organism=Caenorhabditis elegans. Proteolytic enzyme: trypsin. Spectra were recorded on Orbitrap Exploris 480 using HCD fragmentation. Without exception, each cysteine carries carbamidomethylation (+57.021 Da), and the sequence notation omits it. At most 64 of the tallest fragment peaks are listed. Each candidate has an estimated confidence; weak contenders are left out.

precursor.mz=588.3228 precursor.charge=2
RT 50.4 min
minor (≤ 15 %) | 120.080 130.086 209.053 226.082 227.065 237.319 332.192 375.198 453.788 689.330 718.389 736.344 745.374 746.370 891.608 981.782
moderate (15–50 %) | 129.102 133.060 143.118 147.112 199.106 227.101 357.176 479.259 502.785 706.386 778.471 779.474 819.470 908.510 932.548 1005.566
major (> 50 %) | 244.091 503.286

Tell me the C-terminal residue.
Lysine, written K.

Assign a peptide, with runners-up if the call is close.
DQLINIFNAK - very strong

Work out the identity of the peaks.
120.080 -> immonium F, 129.102 -> y1-H2O, 130.086 -> y1-NH3, 147.112 -> y1, 226.082 -> b2-H2O, 227.065 -> b2-NH3, 244.091 -> b2, 332.192 -> y3, 357.176 -> b3, 479.259 -> y4, 706.386 -> y6, 819.470 -> y7, 932.548 -> y8

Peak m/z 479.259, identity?
It is y4 at m/z 479.259: the last 4 residues (FNAK), charge 1+.

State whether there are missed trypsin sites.
No, none.